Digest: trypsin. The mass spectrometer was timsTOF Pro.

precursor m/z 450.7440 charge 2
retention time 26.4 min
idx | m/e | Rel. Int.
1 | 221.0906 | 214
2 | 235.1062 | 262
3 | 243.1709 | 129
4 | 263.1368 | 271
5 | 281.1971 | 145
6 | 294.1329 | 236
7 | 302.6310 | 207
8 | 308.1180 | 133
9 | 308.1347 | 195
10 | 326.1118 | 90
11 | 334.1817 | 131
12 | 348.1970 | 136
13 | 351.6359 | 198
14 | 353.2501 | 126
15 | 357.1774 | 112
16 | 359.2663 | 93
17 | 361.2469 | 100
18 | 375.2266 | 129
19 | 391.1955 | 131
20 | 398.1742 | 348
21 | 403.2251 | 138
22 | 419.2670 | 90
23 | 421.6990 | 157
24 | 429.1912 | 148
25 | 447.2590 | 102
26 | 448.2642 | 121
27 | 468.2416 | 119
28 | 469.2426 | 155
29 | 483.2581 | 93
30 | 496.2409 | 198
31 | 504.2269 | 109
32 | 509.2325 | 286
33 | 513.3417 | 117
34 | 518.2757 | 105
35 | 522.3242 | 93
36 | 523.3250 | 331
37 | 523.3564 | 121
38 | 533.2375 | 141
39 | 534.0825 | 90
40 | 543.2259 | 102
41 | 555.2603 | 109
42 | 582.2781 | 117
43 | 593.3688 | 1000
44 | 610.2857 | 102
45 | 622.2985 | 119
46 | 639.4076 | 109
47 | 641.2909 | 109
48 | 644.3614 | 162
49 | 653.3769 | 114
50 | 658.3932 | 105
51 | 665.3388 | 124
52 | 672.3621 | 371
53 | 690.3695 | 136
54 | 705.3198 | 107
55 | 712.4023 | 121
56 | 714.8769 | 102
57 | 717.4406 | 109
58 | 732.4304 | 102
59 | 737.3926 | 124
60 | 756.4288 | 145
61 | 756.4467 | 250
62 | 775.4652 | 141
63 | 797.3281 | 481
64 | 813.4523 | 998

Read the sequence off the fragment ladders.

Precursor neutral mass is 899.473 Da (m/z 450.7440, charge state 2+).

We read the y series from the C-terminus, starting from water plus a proton (19.018):
y ion 359.2663: +340.2485 = unidentified residues
y ion 522.3242: +163.0579 = Y
y ion 593.3688: +71.0446 = A
y ion 756.4288: +163.0600 = Y
y ion 813.4523: +57.0235 = G
From the last y ion to the intact peptide (MH+): 87.03 = S

b ions in order from the N-terminus, measured from a proton (1.007):
b ion 308.1180: +307.1107 = a gap, perhaps C(+57.02) + F
b ion 641.2909: +333.1729 = unidentified residues
The last b ion falls 241.18 short of MH+ minus water, which corresponds to a gap, perhaps K + L/I

Between the cleavages of b 641.2909 and y 359.2663, by the precursor mass: 99.07 = V

Reading, N- to C-terminus: SGYAYV(241.18 Da) (unresolved stretches are given as masses).

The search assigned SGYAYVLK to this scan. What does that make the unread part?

- LK: calculated 241.179, observed 241.18
Its calculated mass is 899.475 Da, and the precursor gives 899.473.

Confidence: confident, 99%
Annotation: 243.1709 y2-NH3 | 308.1180 b3 | 359.2663 y3 | 398.1742 internal-YAY | 447.2590 internal-AYVL | 522.3242 y4 | 593.3688 y5 | 641.2909 b6 | 756.4288 y6 | 813.4523 y7